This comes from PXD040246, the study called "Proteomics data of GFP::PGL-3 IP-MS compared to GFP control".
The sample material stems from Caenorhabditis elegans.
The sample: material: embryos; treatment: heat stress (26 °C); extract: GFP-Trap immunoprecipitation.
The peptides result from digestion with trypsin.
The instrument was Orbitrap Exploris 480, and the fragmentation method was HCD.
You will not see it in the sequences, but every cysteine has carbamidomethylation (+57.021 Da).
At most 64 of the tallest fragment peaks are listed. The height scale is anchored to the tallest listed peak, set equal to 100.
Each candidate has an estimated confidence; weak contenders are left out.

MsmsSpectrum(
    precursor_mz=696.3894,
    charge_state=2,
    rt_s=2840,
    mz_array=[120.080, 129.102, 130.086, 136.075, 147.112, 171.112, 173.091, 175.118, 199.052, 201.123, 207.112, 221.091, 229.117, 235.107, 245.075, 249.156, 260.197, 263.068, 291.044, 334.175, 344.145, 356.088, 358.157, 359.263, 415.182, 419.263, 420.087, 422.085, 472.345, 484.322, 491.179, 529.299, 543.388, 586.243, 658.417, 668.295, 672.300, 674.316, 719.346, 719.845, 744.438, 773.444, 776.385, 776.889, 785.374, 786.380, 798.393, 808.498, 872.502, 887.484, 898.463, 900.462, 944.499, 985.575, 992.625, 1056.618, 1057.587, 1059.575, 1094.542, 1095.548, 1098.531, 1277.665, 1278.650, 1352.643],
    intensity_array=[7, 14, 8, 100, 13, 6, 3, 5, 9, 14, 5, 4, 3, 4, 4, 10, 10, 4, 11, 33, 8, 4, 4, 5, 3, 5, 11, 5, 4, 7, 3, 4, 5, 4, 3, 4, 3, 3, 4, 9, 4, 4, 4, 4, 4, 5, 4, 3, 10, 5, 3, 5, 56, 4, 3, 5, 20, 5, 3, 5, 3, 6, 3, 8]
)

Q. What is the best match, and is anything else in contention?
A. TAYALQM[Oxidation]IPVIR (prob. 90%)

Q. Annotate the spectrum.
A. Imm-Y (136.075); b2 (173.091); y1 (175.118); y4 (484.322); y6 (744.438); y7-CH4SO (808.498); y7 (872.502); y8 (985.575); y9-CH4SO (992.625); y9 (1056.618)
Likely co-fragmented peptide: LGYLGNDDALVLK, charge 2, m/z 695.88; its peaks: y1 (147.112); b2 (171.112); y2 (260.197); b3 (334.175); y3 (359.263); y4 (472.345); y5 (543.388); y8 (887.484); y9 (944.499); y10 (1057.587); y12 (1277.665)